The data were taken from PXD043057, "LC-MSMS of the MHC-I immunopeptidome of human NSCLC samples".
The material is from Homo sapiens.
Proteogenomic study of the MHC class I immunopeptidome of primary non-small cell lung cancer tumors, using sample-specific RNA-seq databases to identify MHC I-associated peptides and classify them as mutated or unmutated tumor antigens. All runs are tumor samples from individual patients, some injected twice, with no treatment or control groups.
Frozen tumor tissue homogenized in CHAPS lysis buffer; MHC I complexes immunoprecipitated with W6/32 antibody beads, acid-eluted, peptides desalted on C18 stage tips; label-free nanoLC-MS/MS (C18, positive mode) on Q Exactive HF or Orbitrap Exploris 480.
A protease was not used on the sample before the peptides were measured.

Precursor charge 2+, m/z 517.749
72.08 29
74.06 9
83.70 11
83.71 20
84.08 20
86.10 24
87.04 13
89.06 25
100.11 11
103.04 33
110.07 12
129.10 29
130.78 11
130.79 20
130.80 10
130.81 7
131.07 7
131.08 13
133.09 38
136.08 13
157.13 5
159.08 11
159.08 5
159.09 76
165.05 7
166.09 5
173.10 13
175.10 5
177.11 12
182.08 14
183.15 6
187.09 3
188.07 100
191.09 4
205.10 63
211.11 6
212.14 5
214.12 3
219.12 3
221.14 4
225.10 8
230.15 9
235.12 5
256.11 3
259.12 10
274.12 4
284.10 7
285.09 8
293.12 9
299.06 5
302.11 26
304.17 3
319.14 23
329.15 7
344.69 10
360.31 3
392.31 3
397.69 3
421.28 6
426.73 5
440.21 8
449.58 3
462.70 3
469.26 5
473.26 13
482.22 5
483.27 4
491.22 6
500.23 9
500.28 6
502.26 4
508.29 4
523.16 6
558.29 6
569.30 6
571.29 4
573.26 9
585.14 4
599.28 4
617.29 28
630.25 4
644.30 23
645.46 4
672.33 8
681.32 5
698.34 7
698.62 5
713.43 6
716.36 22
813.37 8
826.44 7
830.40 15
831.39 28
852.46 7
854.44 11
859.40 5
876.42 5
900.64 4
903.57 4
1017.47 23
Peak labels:
y(1) 205.10
y(2) 319.14
y(7) 876.42
b(2) 159.08
b(5) 502.26
b(6) 617.29
b(7) 716.36
b(8) 830.40
y(1)-H2O 187.09
y(2)-NH3 302.11
y(5)-NH3 630.25
y(7)-NH3 859.40
b(6)-H2O 599.28
b(7)-H2O 698.34
b(8)-NH3 813.37
a(2) 131.08
internal-NDV 329.15
V immonium 72.08
T immonium 74.06
K-NH3 immonium 84.08
W immonium 159.09
Assignment: GTTKNDVNW, secure
Chemical formula: C44H67N13O16
Explained intensity: 32%
Bond coverage: 5 of 8
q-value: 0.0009
Taxon: Homo sapiens
Precursor neutral mass: 1033.483 Da
Stretches of unproven order: G1-T2, T3-N5